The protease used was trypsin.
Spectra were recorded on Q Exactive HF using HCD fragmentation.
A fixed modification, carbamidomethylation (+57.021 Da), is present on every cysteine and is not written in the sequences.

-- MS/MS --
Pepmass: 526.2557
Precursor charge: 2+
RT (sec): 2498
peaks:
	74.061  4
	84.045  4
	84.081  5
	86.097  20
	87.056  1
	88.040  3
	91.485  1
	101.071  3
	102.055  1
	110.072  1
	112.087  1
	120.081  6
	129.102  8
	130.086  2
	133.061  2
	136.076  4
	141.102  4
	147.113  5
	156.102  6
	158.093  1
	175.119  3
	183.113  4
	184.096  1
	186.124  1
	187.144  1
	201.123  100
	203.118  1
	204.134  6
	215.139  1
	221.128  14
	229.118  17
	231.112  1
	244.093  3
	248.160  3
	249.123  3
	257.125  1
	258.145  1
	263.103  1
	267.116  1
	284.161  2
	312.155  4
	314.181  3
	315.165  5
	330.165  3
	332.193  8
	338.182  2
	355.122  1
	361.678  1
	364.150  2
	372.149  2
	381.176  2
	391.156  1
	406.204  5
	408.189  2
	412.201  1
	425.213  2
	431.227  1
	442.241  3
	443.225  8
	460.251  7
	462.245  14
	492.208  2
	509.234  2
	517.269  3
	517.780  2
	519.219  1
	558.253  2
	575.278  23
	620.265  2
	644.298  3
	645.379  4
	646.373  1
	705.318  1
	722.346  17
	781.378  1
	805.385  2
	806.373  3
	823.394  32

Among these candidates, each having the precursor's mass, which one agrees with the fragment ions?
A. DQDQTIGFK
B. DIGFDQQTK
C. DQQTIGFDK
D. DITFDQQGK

It is D, DITFDQQGK. Matching b and y ions: 2 for A, 5 for B, 3 for C and 11 for D.

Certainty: high
Annotated peaks:
* 147.113 = y1
* 204.134 = y2
* 332.193 = y3
* 460.251 = y4
* 575.278 = y5
* 722.346 = y6
* 361.678 = y6^2
* 823.394 = y7
* 412.201 = y7^2
* 229.118 = b2
* 330.165 = b3
* 129.102 = y1-H2O
* 130.086 = y1-NH3
* 186.124 = y2-H2O
* 314.181 = y3-H2O
* 315.165 = y3-NH3
* 442.241 = y4-H2O
* 443.225 = y4-NH3
* 558.253 = y5-NH3
* 705.318 = y6-NH3
* 805.385 = y7-H2O
* 806.373 = y7-NH3
* 312.155 = b3-H2O
* 88.040 = a1
* 201.123 = a2
* 187.144 = IT-CO internal
* 215.139 = IT internal
* 221.128 = TF-CO internal
* 231.112 = TF-H2O internal
* 244.093 = DQ internal
* 249.123 = TF internal
* 257.125 = QQ internal
* 263.103 = FD internal
* 364.150 = TFD internal
* 372.149 = DQQ internal
* 492.208 = TFDQ internal
* 519.219 = FDQQ internal
* 74.061 = T immonium
* 84.045 = Q-NH3 immonium
* 84.081 = K-NH3 immonium
* 86.097 = L/I immonium
* 101.071 = Q immonium
* 120.081 = F immonium